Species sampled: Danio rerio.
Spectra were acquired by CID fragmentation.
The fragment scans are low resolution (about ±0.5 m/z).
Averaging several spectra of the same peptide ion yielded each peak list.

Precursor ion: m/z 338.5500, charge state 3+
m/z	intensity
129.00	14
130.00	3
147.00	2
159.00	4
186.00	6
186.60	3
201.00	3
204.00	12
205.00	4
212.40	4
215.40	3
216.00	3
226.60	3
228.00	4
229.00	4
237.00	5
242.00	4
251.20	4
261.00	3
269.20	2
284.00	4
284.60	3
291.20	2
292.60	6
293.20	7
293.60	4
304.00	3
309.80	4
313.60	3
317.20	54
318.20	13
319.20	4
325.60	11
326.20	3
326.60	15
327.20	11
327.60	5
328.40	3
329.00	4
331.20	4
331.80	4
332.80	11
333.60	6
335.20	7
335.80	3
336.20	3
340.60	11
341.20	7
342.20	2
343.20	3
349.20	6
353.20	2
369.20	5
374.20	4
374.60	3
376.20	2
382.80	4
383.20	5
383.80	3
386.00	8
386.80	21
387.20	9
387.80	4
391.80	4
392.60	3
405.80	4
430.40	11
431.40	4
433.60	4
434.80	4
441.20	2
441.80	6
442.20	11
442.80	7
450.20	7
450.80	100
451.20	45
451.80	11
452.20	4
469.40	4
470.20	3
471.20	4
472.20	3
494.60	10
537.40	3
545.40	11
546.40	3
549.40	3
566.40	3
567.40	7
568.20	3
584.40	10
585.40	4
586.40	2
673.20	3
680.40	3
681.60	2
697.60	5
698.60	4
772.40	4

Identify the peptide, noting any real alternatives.
IKVQDLIGK
Match probability: 99%

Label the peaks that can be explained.
y2 +GK: 204.00
y3 +I: 317.20
y4 +L: 430.40
y5 +D: 545.40
y7 +VQ: 772.40
y7++: 386.80
y8++ +K: 450.80
b3 +IKV: 341.20
b4 +Q: 469.40
b5 +D: 584.40
y1-H2O: 129.00
prec-H2O+++: 332.80
y4 iso1: 431.40
y5 iso1: 546.40
b5 iso1: 585.40

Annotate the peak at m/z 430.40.
m/z 430.40: y4, the last 4 residues (LIGK), charge 1+.

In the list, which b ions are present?
b3, b4 and b5.